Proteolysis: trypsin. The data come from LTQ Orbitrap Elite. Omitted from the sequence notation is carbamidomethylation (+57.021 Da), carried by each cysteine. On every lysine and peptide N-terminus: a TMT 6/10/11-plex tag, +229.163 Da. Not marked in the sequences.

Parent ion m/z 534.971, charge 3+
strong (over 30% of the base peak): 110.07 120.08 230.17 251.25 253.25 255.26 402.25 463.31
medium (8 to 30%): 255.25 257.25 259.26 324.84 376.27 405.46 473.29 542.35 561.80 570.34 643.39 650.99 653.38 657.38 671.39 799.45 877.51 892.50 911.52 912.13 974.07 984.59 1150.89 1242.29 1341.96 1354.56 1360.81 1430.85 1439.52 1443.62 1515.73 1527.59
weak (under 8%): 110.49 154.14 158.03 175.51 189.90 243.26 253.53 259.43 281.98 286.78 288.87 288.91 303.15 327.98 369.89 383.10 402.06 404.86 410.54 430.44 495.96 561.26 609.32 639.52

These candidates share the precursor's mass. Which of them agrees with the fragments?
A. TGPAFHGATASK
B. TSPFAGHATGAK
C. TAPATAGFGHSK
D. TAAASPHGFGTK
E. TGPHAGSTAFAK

C
In terms of matched b and y ions, the counts are 2 for A, 1 for B, 7 for C, 3 for D and 1 for E.

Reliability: high
Peak labels: 110.07 (immonium H), 120.08 (immonium F), 230.17 (tag ion), 376.27 (y1), 402.25 (b2), 463.31 (y2), 542.35 (a4), 570.34 (b4), 643.39 (a5), 653.38 (b5-H2O), 657.38 (y4), 671.39 (b5), 799.45 (b7)